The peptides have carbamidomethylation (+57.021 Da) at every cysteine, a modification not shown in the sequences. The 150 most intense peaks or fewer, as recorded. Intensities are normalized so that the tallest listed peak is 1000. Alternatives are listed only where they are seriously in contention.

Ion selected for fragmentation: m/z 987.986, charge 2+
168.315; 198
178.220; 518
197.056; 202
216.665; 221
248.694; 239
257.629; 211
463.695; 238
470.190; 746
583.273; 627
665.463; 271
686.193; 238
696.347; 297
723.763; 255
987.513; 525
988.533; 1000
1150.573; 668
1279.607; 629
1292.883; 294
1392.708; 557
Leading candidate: [Gln->pyro-Glu]-QETQLLEDYVEAIEGVR, 0.90
Molecular formula: C86H135N21O32 | Intensity explained: 44% | Species: Homo sapiens | Neutral mass: 1973.957 Da | Order not fixed by the main ion series: Q1-Q4, D8-R17
Fragment ions:
ion	m/z
y10	1150.573
y11	1279.607
y12	1392.708
b4	470.190
b5	583.273
b6	696.347

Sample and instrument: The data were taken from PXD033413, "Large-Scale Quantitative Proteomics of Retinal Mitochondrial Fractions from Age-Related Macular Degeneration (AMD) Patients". Sample species: Homo sapiens. Sample conditions: material: retinal pigment epithelium, organelle-enriched fraction; clinical group: early AMD (Minnesota Grading System stage 2). Enzymatic digestion was performed using trypsin. MS instrument: Orbitrap Fusion Lumos.